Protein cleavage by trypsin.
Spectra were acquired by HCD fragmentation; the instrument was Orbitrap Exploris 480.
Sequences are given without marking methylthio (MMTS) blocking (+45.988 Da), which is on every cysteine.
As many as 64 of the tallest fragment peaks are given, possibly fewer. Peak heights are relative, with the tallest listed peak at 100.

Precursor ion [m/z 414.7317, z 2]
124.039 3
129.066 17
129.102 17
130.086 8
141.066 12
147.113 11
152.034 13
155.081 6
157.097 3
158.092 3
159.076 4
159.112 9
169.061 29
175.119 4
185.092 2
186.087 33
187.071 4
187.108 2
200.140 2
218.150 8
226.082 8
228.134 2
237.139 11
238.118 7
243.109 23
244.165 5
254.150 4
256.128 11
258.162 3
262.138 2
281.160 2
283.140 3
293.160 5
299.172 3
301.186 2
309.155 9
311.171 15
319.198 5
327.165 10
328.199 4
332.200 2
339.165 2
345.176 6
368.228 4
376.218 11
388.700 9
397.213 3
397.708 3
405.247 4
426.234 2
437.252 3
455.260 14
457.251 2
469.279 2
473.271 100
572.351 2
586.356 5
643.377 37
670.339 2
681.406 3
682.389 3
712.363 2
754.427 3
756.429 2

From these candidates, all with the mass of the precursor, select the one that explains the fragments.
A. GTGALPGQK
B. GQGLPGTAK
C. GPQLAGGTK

(B)

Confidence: very strong, 99%
Annotated peaks: 129.102 y1-18, 130.086 y1-17, 141.066 internal-GT-18, 147.113 y1, 155.081 internal-PG, 158.092 a2, 159.076 internal-GT, 169.061 b2-17, 186.087 b2, 200.140 y2-18, 218.150 y2, 226.082 b3-17, 228.134 y5-18^2, 237.139 y5^2, 238.118 internal-PGT-18, 243.109 b3, 256.128 internal-PGT, 299.172 internal-QGL, 301.186 y3-18, 319.198 y3, 327.165 internal-PGTA, 339.165 b4-17, 376.218 y4, 455.260 y5-18, 473.271 y5, 586.356 y6, 643.377 y7